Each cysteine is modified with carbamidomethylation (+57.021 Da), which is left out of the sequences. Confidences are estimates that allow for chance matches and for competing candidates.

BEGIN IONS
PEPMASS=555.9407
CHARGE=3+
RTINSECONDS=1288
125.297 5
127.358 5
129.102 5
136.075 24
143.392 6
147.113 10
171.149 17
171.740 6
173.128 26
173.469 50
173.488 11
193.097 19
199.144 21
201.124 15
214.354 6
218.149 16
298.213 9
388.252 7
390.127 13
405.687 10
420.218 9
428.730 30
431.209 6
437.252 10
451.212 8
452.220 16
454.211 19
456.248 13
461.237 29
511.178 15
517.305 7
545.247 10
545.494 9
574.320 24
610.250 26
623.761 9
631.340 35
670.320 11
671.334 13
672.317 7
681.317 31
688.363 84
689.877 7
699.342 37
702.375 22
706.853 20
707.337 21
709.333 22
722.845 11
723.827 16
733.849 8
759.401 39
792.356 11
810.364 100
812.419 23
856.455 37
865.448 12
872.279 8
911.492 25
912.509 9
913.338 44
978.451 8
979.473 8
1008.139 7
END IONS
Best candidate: TVVHDEEPANLNEAK (99%)
Precursor mass error: -0.2 ppm
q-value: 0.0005
Protein: acetyl-CoA C-acetyltransferase (erg10, B6JVK0)
Organism: Schizosaccharomyces japonicus
Peak identities:
y1-H2O: 129.102
y1: 147.113
internal VV-CO: 171.149
a2: 173.128
internal VV: 199.144
b2: 201.124
y2: 218.149
b7++: 405.687
y8-NH3++: 420.218
y8++: 428.730
b4: 437.252
b8++: 454.211
y4: 461.237
internal HDEE: 511.178
y5: 574.320
y6-NH3: 671.334
b6: 681.317
y6: 688.363
y7: 759.401
b7-H2O: 792.356
b7: 810.364
y8: 856.455
b9: 978.451

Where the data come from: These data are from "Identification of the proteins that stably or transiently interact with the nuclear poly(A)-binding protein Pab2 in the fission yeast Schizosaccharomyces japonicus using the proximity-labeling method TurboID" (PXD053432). The sample was sourced from Schizosaccharomyces japonicus. Cells lysed in RIPA buffer; biotinylated proteins captured on streptavidin beads, trypsin-digested, desalted on SOLAµ plates; label-free nanoLC-MS/MS (Easy-nLC 1200, 60-min C18 gradient) on Orbitrap Fusion; MaxQuant search. Recorded for this sample: material: vegetative cells; genotype: parental strain (untagged); treatment: no bait (parental control); extract: streptavidin enrichment of biotinylated proteins. The protease here was trypsin. The instrument was Orbitrap Fusion, and the fragmentation method was HCD.